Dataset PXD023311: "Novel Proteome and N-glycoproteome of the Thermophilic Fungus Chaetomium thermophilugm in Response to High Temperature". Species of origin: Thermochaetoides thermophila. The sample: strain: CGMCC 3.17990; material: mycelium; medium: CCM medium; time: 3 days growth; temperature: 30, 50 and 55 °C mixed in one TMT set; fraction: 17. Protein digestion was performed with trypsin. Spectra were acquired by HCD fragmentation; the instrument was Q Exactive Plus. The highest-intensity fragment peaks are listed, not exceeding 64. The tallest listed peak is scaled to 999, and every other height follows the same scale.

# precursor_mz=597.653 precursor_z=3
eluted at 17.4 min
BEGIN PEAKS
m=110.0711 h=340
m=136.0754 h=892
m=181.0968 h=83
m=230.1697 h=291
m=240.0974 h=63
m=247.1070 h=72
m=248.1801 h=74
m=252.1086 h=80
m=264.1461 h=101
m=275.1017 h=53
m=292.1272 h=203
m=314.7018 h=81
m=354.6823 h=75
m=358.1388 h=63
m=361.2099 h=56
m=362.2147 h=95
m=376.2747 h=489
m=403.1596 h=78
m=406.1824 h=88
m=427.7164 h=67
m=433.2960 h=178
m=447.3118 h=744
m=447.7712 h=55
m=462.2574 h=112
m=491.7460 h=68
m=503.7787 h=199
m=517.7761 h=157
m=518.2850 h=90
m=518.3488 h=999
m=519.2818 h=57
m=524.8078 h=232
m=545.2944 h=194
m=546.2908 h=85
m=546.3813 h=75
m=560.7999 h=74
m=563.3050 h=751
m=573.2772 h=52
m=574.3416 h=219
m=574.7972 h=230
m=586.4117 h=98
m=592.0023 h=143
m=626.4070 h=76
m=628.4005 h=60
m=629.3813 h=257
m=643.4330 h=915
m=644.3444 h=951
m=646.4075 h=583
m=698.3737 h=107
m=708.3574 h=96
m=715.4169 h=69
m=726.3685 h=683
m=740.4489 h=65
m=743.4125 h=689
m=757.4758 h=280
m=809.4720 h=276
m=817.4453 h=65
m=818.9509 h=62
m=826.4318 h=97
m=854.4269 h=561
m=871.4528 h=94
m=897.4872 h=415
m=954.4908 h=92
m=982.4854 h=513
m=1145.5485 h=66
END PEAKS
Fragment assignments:
m/z 376.2747: y_1 +K(tmt)
m/z 447.3118: y_2 +A
m/z 518.3488: y_3 +A
m/z 646.4075: y_4 +Q
m/z 809.4720: y_5 +Y
m/z 361.2099: b_1 +(tmt)-M
m/z 462.2574: b_2 +T
m/z 563.3050: b_3 +T
m/z 726.3685: b_4 +Y
m/z 854.4269: b_5 +Q
m/z 982.4854: b_6 +Q
m/z 1145.5485: b_7 +Y
m/z 628.4005: y_4-H2O
m/z 629.3813: y_4-NH3
m/z 545.2944: b_3-H2O
m/z 708.3574: b_4-H2O
m/z 698.3737: a_4
m/z 826.4318: a_5
m/z 954.4908: a_6
m/z 292.1272: int(YQ)
m/z 136.0754: Y immonium
m/z 230.1697: whole tag
Ranked matches:
#1 (tmt)-MTTYQQYQAAK(tmt) | secure, 99%
Modified residues: a TMT 6/10/11-plex tag on the N-terminus and a TMT 6/10/11-plex tag on K11
Monoisotopic mass: 1789.9439 Da
Intensity explained: 53%
From protein: Putative 40S ribosomal protein (CTHT_0018890, G0S2Y0)
Location: 770-780
Organism: Chaetomium thermophilum
Order not fixed by the main ion series: none